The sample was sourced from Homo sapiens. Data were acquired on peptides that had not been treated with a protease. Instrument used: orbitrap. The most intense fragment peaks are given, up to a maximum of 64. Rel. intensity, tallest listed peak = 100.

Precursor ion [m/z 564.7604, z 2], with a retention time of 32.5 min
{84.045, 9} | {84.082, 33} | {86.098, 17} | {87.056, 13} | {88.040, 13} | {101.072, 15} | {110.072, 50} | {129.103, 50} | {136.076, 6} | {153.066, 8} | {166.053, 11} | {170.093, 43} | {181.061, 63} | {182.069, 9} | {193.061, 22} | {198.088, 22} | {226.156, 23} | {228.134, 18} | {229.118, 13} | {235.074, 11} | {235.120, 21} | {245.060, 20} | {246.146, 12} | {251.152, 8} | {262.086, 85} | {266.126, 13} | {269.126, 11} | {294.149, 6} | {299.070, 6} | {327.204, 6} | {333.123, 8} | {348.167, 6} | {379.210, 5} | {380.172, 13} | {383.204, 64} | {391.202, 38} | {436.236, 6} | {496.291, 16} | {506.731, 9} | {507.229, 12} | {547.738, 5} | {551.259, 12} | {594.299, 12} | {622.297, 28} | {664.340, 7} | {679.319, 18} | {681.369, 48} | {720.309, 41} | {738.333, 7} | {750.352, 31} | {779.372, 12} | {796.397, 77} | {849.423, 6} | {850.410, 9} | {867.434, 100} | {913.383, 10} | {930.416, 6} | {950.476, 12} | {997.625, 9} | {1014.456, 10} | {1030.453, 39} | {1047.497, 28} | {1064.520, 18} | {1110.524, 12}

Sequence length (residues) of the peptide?
Number of residues: 10.

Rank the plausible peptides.
NM[Oxidation]ADGQLHQV
Chance of being right: 0.99

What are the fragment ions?
y8 867.434; b2 262.086; y7 796.397; y3 383.204; imm H 110.072; y6 681.369; b2-CH4SO 198.088; b2-NH3 245.060; y2-H2O 228.134; imm L/I 86.098; y4 496.291; imm Q 101.072; internal HQ 266.126; imm D 88.040; y2-NH3 229.118; a1 87.056; y7-NH3 779.372; y2 246.146; y9-CH4SO 950.476; b3-CH4SO 269.126; imm Q-NH3 84.045; y8-NH3 850.410; internal LH 251.152; b3 333.123; y6-NH3 664.340; y8-H2O 849.423; internal QLH 379.210

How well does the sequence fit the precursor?
By calculation the m/z is 564.7588, which means an error of +2.9 ppm.

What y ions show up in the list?
y2, y3, y4, y6, y7 and y8.

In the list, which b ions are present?
b2 and b3.

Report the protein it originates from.
Contactin-associated protein-like 3B (CNTNAP3B, Q96NU0), residues 1097 to 1106; number of other genes with the same peptide: 1.